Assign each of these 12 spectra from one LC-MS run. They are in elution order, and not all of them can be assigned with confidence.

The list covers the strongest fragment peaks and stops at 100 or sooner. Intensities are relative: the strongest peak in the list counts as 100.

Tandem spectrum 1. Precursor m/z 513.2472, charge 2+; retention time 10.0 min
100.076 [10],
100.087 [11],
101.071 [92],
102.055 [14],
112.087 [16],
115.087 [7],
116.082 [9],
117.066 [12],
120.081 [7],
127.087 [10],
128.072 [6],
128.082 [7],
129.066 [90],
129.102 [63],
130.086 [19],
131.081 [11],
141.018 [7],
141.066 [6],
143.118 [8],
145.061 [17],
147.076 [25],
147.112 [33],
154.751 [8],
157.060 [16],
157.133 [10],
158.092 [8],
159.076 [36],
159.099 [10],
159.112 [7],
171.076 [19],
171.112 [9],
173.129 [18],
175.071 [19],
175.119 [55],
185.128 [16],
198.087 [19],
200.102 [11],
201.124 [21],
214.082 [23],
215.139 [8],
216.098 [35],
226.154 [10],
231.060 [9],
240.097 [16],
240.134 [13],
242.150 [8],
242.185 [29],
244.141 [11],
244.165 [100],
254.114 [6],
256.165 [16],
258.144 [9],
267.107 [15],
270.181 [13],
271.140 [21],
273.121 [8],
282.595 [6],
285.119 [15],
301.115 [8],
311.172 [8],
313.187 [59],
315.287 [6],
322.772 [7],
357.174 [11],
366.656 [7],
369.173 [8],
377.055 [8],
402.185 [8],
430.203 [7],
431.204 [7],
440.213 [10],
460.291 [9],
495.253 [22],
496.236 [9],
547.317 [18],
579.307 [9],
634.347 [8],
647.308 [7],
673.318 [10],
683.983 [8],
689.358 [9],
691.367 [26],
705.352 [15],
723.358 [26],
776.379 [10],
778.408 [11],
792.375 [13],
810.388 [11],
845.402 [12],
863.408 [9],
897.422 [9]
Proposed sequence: unassigned

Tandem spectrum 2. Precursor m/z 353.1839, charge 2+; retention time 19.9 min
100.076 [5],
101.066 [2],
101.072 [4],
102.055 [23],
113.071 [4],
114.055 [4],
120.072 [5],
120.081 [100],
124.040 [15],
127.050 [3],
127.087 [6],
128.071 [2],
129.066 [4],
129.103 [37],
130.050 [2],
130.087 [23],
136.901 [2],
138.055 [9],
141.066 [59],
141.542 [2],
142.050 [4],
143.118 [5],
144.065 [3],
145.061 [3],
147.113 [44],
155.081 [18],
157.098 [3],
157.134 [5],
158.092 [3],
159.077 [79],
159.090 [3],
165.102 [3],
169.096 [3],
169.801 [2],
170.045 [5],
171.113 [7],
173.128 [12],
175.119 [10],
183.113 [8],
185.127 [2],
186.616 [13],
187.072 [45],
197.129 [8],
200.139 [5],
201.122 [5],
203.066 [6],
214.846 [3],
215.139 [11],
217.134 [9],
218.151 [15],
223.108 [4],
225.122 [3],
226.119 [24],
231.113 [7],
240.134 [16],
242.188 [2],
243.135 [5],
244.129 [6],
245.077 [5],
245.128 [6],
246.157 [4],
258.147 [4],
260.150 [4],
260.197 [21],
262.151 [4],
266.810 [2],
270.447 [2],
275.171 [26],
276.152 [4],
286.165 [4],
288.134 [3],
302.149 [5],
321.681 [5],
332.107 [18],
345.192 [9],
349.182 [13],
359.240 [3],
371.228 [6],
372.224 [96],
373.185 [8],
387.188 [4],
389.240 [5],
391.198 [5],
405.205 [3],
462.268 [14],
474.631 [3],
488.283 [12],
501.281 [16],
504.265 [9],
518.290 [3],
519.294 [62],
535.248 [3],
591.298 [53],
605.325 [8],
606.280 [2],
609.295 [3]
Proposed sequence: GEFPGAK, moderate, 70%
Explained peaks: Imm-F 120.081, y4 372.224, a2 159.077, y5 519.294, b2 187.072, y1 147.113, y1-H2O 129.103, y3 275.171, internal PGA 226.119, Imm-E 102.055, y1-NH3 130.087, internal PG 155.081, y2 218.151, y4 2+ 186.616, internal FP-CO 217.134, internal FPGA 373.185, internal PG-CO 127.087, internal FP 245.128, internal FPG 302.149, y2-NH3 201.122, y2-H2O 200.139, internal GA 129.066, y3-NH3 258.147, y5 2+ 260.150, internal GA-CO 101.072

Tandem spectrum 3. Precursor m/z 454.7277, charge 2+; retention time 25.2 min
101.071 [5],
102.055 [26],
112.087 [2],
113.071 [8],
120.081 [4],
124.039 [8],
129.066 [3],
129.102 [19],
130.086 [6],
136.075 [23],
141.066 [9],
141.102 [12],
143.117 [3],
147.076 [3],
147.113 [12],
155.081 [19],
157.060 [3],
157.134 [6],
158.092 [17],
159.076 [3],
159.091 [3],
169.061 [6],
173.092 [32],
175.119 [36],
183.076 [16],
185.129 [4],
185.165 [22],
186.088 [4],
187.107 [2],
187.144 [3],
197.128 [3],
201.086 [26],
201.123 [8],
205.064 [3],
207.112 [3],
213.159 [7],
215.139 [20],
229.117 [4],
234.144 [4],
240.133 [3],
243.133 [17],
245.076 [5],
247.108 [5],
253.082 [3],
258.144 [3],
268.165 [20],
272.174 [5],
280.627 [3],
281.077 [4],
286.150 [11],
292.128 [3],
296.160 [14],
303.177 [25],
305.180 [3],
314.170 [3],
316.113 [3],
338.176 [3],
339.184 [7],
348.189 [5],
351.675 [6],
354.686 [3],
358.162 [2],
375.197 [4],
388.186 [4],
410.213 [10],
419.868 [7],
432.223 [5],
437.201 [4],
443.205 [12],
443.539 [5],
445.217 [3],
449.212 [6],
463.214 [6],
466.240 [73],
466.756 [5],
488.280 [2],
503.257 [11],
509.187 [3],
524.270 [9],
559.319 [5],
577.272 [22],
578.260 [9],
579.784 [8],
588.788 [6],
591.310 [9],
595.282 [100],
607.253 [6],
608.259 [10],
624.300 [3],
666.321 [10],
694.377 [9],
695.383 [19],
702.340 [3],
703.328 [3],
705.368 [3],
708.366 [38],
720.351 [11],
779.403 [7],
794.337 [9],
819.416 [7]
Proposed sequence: ELYAEGAR, high, 90%
Elemental formula: C39H61N11O14 | Cleavages seen: 6 of 7
Explained peaks: y1 175.119, a1 102.055, y3 303.177, Imm-Y 136.075, a2 215.139, y1-NH3 158.092, b2 243.133, y5 503.257, y3-NH3 286.150, y6 666.321, y7 779.403, y4 432.223, internal LYA 348.189, b3-H2O 388.186, Imm-R-NH3 112.087

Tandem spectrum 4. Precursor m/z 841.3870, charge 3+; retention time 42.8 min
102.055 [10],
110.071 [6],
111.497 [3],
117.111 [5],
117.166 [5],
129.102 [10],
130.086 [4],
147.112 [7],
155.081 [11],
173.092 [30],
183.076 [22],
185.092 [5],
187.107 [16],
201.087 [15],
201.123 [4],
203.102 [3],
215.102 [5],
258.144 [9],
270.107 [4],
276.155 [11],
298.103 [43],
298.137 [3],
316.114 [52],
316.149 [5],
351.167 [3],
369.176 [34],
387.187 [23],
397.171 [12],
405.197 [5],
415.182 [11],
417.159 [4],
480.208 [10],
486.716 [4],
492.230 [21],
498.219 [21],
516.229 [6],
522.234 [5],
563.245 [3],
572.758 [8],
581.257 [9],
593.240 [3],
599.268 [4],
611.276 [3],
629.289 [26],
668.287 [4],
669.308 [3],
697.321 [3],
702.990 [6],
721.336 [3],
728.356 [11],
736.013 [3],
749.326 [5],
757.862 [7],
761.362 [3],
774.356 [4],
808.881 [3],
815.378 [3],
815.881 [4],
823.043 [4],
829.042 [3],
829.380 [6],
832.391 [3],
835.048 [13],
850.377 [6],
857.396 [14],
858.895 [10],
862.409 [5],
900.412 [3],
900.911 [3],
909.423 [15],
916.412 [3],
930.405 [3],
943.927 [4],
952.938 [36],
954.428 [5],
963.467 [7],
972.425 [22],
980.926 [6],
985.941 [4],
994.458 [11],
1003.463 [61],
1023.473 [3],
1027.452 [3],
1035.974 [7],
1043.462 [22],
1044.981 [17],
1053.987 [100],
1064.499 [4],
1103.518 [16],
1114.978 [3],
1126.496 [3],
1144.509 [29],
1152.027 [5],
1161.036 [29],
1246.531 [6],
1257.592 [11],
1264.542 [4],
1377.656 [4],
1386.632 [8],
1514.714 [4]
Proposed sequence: unknown

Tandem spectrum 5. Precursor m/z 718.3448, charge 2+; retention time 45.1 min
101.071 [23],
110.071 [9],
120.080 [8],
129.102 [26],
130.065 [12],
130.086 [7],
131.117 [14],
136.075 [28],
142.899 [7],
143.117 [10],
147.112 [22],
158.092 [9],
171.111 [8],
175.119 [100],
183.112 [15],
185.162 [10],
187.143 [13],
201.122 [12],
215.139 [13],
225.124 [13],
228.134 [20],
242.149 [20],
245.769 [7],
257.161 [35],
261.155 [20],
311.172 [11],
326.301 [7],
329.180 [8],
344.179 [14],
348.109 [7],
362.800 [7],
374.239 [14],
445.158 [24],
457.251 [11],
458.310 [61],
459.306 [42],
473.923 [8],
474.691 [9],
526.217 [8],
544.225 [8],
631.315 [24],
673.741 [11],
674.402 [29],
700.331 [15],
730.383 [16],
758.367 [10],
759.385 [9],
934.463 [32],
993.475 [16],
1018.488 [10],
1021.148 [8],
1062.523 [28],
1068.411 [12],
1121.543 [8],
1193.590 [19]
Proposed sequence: not identified

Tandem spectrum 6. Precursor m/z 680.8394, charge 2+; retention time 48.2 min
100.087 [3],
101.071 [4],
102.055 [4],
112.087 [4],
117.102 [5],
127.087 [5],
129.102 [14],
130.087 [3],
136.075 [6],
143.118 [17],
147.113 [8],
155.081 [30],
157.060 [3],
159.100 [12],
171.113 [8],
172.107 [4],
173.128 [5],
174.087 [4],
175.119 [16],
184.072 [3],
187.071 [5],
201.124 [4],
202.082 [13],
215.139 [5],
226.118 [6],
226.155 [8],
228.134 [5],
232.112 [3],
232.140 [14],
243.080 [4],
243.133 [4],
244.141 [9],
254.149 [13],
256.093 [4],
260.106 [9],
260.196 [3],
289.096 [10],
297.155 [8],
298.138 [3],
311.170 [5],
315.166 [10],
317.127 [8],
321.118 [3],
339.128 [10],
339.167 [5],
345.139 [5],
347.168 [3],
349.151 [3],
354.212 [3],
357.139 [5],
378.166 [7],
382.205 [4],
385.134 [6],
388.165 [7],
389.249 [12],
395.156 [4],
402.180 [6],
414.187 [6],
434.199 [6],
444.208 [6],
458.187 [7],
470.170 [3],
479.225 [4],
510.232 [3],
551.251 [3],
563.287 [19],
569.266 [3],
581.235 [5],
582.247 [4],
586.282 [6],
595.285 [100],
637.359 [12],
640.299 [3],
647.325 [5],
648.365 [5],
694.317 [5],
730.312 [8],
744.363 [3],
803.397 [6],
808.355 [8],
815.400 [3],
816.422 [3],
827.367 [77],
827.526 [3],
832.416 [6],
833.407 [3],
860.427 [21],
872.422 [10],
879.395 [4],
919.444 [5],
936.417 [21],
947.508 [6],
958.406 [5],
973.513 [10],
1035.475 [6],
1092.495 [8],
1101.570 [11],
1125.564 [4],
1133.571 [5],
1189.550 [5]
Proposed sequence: AVPGVGANLM(+15.99)SGDR picked at isotope +1, high, 90%
Elemental formula: C55H94N18O20S | Cleavages seen: 11 of 13
Explained peaks: y12 2+ 595.285, y9 936.417, y12-CH4SO 2+ 563.287, a2 143.118, y1 175.119, internal VPG 254.149, y9-CH4SO 872.422, y7 808.355, y11 1092.495, b2 171.113, y12-H2O 2+ 586.282, y4 434.199, y10 1035.475, y12 1189.550, y6 694.317, internal PGVG 311.170, internal VGA 228.134, y5 581.235, internal PGVGA 382.205, y12-CH4SO 1125.564, y8 879.395, Imm-R-NH3 112.087, y8-CH4SO 815.400, y7-CH4SO 744.363, y3 347.168

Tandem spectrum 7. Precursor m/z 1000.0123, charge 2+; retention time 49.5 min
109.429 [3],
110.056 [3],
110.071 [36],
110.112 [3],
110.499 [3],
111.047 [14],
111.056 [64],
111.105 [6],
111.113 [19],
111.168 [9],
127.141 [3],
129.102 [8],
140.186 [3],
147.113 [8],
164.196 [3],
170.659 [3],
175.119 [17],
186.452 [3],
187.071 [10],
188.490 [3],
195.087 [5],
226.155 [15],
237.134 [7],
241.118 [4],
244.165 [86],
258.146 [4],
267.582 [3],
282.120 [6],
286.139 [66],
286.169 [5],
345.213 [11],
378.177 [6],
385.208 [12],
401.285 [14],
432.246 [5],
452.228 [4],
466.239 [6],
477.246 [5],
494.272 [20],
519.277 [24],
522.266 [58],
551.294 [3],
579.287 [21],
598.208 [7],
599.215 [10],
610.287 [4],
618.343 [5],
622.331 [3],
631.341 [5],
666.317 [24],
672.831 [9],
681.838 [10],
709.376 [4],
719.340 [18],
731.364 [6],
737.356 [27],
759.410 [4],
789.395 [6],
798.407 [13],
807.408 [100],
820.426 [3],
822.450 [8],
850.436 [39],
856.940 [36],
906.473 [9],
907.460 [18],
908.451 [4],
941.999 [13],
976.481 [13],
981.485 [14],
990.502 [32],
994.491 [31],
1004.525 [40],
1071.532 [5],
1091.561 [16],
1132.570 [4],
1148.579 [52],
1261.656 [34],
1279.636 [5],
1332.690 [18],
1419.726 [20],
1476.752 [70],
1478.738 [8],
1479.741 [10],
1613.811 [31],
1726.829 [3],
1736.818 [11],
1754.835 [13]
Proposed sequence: unassigned
Several fragments fit a peptide of similar m/z: DAVVHGSALGSPSTTVSSTPK [z=2] - y1 147.113, b2 187.071, y2 244.165, b3 286.139, y3 345.213, b4 385.208, y4 432.246, y5 519.277, b5 522.266, b6 579.287, y6 618.343, b7 666.317, b8 737.356, b9 850.436, b10 907.460, b11 994.491, y10 1004.525, y11 1091.561, y12 1148.579, y13 1261.656, b14 1279.636, y15 1419.726, y16 1476.752, b16 1479.741, y17 1613.811

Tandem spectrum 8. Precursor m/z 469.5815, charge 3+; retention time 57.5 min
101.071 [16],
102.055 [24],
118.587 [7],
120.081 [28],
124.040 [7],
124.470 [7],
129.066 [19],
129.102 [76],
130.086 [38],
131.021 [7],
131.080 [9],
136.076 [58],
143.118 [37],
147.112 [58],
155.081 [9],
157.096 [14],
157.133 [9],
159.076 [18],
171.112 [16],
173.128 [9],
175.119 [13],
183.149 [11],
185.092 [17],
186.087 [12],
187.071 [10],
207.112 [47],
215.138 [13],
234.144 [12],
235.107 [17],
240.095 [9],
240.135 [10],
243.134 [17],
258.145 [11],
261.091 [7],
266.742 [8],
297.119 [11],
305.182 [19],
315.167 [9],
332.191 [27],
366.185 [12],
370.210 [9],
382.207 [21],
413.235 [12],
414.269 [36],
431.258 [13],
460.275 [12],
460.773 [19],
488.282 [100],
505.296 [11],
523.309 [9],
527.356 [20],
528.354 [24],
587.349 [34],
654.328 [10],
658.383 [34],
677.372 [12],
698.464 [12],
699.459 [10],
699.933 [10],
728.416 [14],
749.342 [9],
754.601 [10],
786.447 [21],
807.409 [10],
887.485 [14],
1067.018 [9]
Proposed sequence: AYDGLTGAAVGVGQK, very high, 99%
Elemental formula: C61H99N17O21 | Cleavages seen: 9 of 14
Explained peaks: y5 488.282, y1-H2O 129.102, y1 147.112, Imm-Y 136.076, a2 207.112, y1-NH3 130.086, y6 587.349, y7 658.383, y3 332.191, y9 786.447, b2 235.107, Imm-Q 101.071, y10 887.485, y4 431.258, y2-NH3 258.145, b8 749.342, y3-NH3 315.167

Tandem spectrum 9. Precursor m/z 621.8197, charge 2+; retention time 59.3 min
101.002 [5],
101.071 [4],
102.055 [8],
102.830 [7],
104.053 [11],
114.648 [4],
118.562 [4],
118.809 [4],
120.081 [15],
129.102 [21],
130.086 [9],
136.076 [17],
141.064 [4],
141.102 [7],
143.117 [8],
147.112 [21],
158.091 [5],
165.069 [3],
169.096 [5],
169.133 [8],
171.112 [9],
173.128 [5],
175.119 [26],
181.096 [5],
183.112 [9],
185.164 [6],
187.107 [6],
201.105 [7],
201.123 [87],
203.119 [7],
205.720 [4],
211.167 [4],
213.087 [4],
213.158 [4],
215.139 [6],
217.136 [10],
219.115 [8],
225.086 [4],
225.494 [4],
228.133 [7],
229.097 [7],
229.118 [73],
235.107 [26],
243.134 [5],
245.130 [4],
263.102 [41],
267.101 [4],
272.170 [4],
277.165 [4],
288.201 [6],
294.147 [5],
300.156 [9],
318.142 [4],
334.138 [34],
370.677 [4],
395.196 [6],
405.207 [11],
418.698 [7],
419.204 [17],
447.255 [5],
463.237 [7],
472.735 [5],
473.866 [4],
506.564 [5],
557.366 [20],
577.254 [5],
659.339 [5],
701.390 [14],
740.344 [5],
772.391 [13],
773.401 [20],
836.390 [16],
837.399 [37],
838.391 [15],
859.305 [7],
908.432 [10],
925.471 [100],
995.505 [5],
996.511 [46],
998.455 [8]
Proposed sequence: no confident match

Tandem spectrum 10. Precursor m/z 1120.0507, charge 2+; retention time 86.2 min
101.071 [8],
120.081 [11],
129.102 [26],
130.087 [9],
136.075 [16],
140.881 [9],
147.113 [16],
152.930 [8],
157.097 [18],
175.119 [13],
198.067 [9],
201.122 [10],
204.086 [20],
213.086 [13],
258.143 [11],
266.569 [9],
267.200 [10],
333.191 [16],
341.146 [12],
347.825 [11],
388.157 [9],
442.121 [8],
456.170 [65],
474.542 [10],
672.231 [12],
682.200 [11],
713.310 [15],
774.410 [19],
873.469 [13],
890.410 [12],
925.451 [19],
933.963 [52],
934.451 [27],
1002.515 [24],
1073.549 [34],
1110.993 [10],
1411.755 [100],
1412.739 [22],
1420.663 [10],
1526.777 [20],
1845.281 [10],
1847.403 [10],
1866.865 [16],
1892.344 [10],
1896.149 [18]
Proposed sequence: GVTDPDQDPQLAEVAELQWK, very high, 99%
Elemental formula: C98H151N25O35 | Cleavages seen: 11 of 19
Explained peaks: y12 1411.755, internal DPDQ 456.170, y16 2+ 933.963, y9 1073.549, a2 129.102, y8 1002.515, y13 1526.777, y16-NH3 2+ 925.451, y6 774.410, b2 157.097, y2 333.191, y1 147.113, b7 713.310, y7 873.469, internal DP 213.086, internal PDQ 341.146, b3 258.143, internal VT 201.122, y1-NH3 130.087, Imm-Q 101.071

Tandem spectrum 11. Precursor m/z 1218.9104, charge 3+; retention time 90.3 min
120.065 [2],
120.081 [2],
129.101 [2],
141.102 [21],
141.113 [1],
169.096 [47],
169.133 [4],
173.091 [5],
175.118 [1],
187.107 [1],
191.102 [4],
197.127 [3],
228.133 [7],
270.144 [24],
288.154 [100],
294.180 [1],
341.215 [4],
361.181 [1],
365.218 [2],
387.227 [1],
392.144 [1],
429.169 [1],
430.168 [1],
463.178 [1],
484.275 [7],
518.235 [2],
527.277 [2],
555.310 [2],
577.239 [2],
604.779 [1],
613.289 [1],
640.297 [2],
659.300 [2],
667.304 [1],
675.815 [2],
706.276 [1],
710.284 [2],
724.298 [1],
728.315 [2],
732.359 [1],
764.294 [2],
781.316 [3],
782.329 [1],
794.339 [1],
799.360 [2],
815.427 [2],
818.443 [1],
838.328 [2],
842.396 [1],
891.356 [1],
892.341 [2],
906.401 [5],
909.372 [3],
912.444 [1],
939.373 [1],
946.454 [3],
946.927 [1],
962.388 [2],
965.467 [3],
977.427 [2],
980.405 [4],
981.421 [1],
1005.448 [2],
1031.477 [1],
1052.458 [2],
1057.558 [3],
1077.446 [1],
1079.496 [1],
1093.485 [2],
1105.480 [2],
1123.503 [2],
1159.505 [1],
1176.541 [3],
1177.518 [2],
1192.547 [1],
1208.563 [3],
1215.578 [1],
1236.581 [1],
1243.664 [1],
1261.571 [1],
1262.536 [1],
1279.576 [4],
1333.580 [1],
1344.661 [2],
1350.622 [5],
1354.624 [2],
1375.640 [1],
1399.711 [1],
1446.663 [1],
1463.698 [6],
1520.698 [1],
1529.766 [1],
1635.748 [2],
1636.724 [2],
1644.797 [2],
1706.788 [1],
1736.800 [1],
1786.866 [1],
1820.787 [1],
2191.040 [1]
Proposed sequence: no confident match
Several fragments fit a peptide of similar m/z: VQLADKYM(+15.99)NEAALGDANADAIAQGNFFEDAPVPAT [z=3] - y1 120.065, y2 191.102, b2 228.133, y3 288.154, b3 341.215, y5 484.275, y6 555.310, b7 818.443, y9 946.454, b10 1208.563, b21 2191.040

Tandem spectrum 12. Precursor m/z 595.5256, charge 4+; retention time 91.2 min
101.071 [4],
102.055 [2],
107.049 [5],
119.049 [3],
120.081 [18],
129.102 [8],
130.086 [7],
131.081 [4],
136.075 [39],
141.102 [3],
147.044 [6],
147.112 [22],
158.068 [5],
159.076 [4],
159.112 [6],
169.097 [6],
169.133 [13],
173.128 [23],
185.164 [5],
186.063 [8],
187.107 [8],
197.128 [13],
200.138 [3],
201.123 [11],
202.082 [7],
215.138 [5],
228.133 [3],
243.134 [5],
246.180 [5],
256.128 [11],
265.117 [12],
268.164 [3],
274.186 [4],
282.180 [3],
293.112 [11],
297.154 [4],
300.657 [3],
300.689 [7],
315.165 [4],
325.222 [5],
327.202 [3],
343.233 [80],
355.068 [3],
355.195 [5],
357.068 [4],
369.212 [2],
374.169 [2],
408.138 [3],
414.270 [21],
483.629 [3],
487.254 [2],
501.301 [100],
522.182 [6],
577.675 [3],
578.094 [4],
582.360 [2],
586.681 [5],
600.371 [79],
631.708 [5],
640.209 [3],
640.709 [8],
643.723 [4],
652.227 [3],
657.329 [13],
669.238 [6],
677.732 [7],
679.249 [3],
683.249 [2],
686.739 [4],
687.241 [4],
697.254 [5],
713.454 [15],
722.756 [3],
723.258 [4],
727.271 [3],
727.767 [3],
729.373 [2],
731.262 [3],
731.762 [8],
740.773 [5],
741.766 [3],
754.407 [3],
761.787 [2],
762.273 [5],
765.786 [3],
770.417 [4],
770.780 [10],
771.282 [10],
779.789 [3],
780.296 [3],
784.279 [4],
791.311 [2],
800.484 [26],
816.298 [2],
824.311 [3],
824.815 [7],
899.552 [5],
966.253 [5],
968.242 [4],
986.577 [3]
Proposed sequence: none found

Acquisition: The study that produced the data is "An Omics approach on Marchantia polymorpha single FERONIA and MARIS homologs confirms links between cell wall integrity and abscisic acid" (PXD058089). The origin of the sample is Marchantia polymorpha. The sample: run type: fraction series; material: thallus with rhizoids; pooled conditions: Tak-1, Tak-2, Mpfer-1, Mpmri-1; extract: strong cation exchange fractionation; fraction: SCX fraction 5. Peptides were generated by digestion with trypsin. MS2 spectra: HCD, acquired on Q Exactive Plus.